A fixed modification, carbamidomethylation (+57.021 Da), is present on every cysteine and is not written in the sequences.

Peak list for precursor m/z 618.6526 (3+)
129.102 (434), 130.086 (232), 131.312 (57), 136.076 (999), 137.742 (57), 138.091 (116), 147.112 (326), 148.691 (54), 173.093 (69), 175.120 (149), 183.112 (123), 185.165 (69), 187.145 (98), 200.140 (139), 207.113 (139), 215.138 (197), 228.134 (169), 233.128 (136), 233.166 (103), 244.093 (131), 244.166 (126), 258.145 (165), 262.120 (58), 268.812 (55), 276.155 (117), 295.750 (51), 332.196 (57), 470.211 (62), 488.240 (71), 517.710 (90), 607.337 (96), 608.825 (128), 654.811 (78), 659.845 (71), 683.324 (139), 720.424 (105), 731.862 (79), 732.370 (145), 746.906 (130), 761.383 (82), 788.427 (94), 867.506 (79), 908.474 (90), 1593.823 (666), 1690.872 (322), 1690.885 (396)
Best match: YPTTGHSDKFIAFIEK (confidence 99%)
Calculated mass: 1852.9359 Da; Mass error: +0.0 ppm
Interpreted peaks: {"immonium Y": 136.076, "y14": 1593.823, "y1-H2O": 129.102, "y15": 1690.885, "y1": 147.112, "y1-NH3": 130.086, "y2-H2O": 258.145, "a2": 233.128, "y13²⁺": 746.906, "y2": 276.155, "y6": 720.424, "y5": 607.337, "y14-H2O²⁺": 788.427, "y7": 867.506, "int(FIA)": 332.196}

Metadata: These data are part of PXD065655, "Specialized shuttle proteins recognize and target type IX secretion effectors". Species sampled: Flavobacterium johnsoniae. The sample: strain: CJ1827 (streptomycin-resistant derivative of ATCC 17061); material: cell lysate; medium: Casitone Yeast Extract (CYE); extract: anti-GFP co-immunoprecipitation after DSSO cross-linking. The sample was digested using trypsin. The data come from Q Exactive Plus. Note that fragments of known charge are reported as if singly charged.